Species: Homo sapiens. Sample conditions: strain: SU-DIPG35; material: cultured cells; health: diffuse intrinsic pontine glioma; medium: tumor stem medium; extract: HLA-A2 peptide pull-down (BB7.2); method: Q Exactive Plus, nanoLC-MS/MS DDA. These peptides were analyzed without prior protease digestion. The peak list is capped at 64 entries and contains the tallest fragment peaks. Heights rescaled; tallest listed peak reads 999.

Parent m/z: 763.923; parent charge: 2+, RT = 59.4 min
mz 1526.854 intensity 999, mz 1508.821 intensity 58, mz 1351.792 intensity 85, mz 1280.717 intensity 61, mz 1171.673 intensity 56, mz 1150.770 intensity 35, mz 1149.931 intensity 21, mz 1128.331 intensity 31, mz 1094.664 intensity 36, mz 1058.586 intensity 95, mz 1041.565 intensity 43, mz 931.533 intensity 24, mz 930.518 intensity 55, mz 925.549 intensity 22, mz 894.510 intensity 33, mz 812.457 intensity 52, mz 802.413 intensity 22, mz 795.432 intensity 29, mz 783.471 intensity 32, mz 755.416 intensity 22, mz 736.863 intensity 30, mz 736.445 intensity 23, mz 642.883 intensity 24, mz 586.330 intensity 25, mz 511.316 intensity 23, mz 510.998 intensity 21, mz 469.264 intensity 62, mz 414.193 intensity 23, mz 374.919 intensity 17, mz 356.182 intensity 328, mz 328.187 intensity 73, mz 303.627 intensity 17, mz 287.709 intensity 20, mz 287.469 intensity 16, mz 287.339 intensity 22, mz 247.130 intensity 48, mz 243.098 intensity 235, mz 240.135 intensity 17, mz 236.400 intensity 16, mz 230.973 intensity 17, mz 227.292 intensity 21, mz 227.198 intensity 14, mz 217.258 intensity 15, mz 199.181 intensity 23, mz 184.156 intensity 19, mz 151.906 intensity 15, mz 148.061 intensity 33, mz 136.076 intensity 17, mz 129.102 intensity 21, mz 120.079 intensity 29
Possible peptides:
  [Acetyl]-AELIQKKLQGEVE (0.99)
Modifications: acetylation on the N-terminus | Calculated monoisotopic mass: 1525.8352 Da | Intensity explained: 71% | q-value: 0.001 | Protein match: Prefoldin subunit 6 (PFDN6, O15212) | Protein's organism: Homo sapiens | Neutral mass: 1525.831 Da
Ion assignments: 148.061 y1+ +E, 247.130 y2+ +V, 930.518 y8+, 1058.586 y9+ +Q, 1171.673 y10+ +I, 586.330 y10++, 642.883 y11++ +L, 243.098 b2+ +[Acetyl]-AE, 356.182 b3+ +L, 469.264 b4+ +I, 1094.664 b9+, 1280.717 b11+ +GE, 1041.565 y9-NH3+, 328.187 a3+, 755.416 parent-NH3++, 1526.854 parent+